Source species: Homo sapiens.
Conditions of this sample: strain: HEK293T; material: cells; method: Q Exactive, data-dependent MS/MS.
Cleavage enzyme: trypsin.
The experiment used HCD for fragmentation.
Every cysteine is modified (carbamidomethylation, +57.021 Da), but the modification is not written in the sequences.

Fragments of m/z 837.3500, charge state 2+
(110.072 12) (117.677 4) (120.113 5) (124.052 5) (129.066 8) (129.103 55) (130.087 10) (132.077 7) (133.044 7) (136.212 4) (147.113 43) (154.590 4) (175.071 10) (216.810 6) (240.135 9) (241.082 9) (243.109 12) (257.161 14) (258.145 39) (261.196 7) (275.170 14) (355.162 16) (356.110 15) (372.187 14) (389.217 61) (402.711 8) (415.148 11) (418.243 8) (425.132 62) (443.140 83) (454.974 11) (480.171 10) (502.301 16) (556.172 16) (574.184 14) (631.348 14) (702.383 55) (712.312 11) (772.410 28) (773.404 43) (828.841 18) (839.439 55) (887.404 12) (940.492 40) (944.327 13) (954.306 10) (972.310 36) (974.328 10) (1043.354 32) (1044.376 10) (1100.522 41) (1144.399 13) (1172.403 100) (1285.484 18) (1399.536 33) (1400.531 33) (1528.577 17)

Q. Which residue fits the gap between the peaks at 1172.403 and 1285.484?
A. The step is 113.081; leucine or isoleucine (L/I) has residue mass 113.084 and matches it.

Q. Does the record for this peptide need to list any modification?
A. Yes, record cyclisation to pyroglutamate on the N-terminus.

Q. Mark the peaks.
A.
- y1, 147.113
- y2, 275.170
- y3, 389.217
- y4, 502.301
- y5, 631.348
- y6, 702.383
- y7, 839.439
- y8, 940.492
- y9, 1100.522
- b2, 241.082
- b3, 356.110
- b4, 443.140
- b5, 574.184
- b8, 972.310
- b9, 1043.354
- b10, 1172.403
- b11, 1285.484
- b12, 1399.536
- y1-H2O, 129.103
- y1-NH3, 130.087
- y2-H2O, 257.161
- y2-NH3, 258.145
- y3-NH3, 372.187
- b4-H2O, 425.132
- b5-H2O, 556.172
- b8-H2O, 954.306
- a4, 415.148
- a8, 944.327
- precursor-NH3 2+, 828.841
- NQ internal, 243.109
- imm. H, 110.072
- imm. C(cam), 133.044
- b12 isotope, 1400.531

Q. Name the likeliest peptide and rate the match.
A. [-17.0265]-QEDSMCTHAEINQK
Match probability: 99%

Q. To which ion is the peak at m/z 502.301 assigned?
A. The peak at m/z 502.301 is y4: the last 4 residues (INQK), charge 1+.

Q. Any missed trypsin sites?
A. It has none.

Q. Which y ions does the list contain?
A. y1, y2, y3, y4, y5, y6, y7, y8 and y9.

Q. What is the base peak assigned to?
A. m/z 1172.403 is due to b10, that is, the first 10 residues (QEDSMCTHAE), charge 1+.